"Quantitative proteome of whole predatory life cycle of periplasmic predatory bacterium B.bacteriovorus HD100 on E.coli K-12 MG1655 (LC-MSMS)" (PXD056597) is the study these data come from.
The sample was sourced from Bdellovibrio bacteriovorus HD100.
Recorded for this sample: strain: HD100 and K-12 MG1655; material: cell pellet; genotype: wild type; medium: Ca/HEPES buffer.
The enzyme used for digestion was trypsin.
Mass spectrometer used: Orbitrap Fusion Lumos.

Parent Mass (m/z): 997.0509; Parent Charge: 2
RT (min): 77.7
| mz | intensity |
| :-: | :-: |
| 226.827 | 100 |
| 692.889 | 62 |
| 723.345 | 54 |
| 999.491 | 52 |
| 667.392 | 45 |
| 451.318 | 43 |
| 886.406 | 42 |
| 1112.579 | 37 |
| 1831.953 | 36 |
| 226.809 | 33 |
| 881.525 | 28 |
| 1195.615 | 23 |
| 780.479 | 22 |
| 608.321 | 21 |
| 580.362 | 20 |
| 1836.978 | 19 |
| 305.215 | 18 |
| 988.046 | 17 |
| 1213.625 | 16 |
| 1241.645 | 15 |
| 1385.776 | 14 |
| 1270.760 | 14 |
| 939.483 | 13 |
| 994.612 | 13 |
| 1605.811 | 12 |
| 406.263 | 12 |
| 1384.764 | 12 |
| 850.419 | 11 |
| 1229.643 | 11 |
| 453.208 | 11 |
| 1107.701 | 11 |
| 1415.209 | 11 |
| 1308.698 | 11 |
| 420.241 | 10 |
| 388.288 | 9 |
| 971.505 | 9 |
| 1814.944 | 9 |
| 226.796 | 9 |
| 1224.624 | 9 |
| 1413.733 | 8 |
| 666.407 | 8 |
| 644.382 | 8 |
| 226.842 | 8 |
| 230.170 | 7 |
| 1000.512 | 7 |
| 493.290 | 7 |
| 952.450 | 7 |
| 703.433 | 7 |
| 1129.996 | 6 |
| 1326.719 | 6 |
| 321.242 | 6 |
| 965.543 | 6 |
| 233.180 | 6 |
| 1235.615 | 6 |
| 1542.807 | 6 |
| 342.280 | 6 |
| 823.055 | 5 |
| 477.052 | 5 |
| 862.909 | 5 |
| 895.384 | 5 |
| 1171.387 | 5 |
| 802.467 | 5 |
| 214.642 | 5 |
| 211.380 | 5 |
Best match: (+304.21)-TSDDYLLTLSEK(+304.21) (prob. 99%)
Modified residues: a TMTpro tag on the N-terminus and a TMTpro tag on K12
Elemental formula: C76[13C]14H147N15[15N]4O30
Calculated monoisotopic mass: 1992.0912 Da
Intensity explained: 51%
Bonds covered: 11 of 11
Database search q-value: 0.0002
Protein match: SohB protein, peptidase U7 family (sohB, Q6ML34)
Residues: 285-296
Labelled peaks: 451.318 y(1) +K(+304.21) | 580.362 y(2) +E | 667.392 y(3) +S | 780.479 y(4) +L | 881.525 y(5) +T | 994.612 y(6) +L | 1107.701 y(7) +L | 1270.760 y(8) +Y | 1385.776 y(9) +D | 406.263 b(1) +(+304.21)-T | 493.290 b(2) +S | 608.321 b(3) +D | 723.345 b(4) +D | 886.406 b(5) +Y | 999.491 b(6) +L | 1112.579 b(7) +L | 1213.625 b(8) +T | 1326.719 b(9) +L | 1413.733 b(10) +S | 1542.807 b(11) +E | 1195.615 b(8)-H2O | 1308.698 b(9)-H2O | 971.505 a(6) | 988.046 precursor-H2O 2+ | 305.215 tag ion